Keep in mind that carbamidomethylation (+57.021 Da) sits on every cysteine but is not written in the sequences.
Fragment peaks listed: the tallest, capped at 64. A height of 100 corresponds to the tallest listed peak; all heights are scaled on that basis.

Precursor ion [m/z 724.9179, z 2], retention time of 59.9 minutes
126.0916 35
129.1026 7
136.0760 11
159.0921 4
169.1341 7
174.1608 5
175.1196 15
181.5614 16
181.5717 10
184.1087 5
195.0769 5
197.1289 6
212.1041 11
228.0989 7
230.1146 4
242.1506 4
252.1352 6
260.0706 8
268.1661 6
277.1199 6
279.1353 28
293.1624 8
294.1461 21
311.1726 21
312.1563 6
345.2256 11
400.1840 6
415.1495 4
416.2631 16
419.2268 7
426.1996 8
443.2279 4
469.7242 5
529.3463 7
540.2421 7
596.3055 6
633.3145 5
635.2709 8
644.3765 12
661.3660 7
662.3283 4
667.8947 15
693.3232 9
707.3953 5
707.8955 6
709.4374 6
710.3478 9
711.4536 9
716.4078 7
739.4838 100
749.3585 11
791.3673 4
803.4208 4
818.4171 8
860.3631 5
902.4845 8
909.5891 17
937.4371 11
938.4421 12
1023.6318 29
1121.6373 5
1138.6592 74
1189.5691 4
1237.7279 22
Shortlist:
1) NPVDNK[Acetyl]PLIAGLR (very high)
Modified residues: acetylation on K6
Chemical formula: C64H109N19O19
From protein: Coenzyme Q-binding protein COQ10, mitochondrial (COQ10, Q08058)
Stretches of unproven order: P7-L8, G11-L12
Peaks accounted for: 175.1196: y1 +R, 345.2256: y3 +GL, 416.2631: y4 +A, 529.3463: y5 +I, 739.4838: y7 +PL, 909.5891: y8 +K[Acetyl], 1023.6318: y9 +N, 1138.6592: y10 +D, 1237.7279: y11 +V, 667.8947: y12++ +P, 212.1041: b2 +NP, 311.1726: b3 +V, 426.1996: b4 +D, 540.2421: b5 +N, 710.3478: b6 +K[Acetyl], 1121.6373: y10-NH3, 195.0769: b2-NH3, 293.1624: b3-H2O, 294.1461: b3-NH3, 693.3232: b6-NH3, 184.1087: a2, 716.4078: parent-NH3++, 169.1341: internal PV-CO, 197.1289: internal PV, 242.1506: internal IAG, 268.1661: internal K[Acetyl]P, 312.1563: internal PVD, 400.1840: internal DNK[Acetyl], 596.3055: internal PVDNK[Acetyl], 126.0916: K(ac)-NH3 immonium

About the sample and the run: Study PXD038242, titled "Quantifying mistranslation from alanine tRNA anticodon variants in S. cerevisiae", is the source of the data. The sample derives from Saccharomyces cerevisiae. Experimental condition: material: cells; medium: medium lacking leucine and uracil. For digestion, trypsin was used. Mass spectrometer Orbitrap Eclipse, fragmentation HCD.